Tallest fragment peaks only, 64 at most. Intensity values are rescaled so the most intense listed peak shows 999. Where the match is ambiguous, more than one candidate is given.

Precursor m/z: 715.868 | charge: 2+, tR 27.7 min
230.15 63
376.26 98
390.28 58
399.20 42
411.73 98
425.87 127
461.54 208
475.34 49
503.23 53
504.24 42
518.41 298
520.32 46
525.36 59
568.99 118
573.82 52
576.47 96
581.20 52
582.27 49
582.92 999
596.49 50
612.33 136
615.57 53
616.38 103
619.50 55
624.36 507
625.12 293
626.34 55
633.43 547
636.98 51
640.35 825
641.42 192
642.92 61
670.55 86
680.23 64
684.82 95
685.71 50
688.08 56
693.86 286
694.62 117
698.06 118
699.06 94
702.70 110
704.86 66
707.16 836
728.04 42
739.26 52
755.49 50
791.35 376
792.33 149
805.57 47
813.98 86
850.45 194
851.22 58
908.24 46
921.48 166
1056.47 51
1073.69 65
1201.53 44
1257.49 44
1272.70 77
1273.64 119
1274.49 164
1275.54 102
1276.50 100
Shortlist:
- [TMT6plex]-C[Carbamidomethyl]LHPLANETF (prob. 99%)
Intensity explained: 58%
Backbone bonds with an ion: 8 of 9
Protein: Four and a half LIM domains protein 1 (FHL1, Q13642)
Neutral mass: 1429.721 Da
Peptide ends: one end was not made by the enzyme
Stretches of unproven order: P4-L5
Peaks accounted for: b1 390.28, b5(2+) 425.87, a2 475.34, b2 503.23, b7(2+) 518.41, y5 581.20, b8(2+) 582.92, a3 612.33, b9-H2O(2+) 624.36, b9(2+) 633.43, b3 640.35, b3 13C 641.42, precursor-H2O(2+) 707.16, y7 791.35, y7 13C 792.33, b5 850.45, b6 921.48

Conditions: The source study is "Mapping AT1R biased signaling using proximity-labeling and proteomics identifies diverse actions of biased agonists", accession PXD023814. Taxonomy: Homo sapiens. The protease used was trypsin. The fragmentation method was CID. Expect fragment mass errors of up to 0.5 m/z.